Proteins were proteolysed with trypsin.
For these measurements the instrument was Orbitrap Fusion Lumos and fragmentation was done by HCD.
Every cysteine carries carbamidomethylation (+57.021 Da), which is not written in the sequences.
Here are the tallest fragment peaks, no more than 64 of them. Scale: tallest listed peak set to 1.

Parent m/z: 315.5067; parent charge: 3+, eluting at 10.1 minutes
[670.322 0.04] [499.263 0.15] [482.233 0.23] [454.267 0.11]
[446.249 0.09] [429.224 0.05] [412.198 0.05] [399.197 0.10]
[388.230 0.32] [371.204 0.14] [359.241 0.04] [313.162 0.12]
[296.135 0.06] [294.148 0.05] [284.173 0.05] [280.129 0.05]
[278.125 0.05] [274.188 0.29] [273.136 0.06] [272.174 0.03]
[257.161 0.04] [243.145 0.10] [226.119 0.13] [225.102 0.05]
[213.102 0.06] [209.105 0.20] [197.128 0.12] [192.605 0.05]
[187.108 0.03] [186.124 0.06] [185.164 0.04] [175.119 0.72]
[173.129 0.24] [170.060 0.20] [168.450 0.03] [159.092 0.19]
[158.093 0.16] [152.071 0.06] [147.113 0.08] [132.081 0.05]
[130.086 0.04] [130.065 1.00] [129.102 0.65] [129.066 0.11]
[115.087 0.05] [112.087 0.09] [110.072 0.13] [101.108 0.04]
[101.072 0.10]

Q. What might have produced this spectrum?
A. KNWQNVR (confidence 99%)

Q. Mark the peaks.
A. 101.07 imm Q, 101.11 a1, 112.09 imm R-NH3, 158.09 y1-NH3, 159.09 imm W, 175.12 y1, 226.12 b2-NH3, 243.15 b2, 257.16 y2-NH3, 274.19 y2, 371.20 y3-NH3, 388.23 y3, 412.20 b3-NH3, 429.22 b3, 499.26 y4-NH3

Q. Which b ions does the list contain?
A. b2 and b3.

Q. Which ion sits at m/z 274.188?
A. The peak at m/z 274.188 is assigned to y2, which represents the last 2 residues (VR), charge 1+.

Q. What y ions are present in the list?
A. y1, y2 and y3.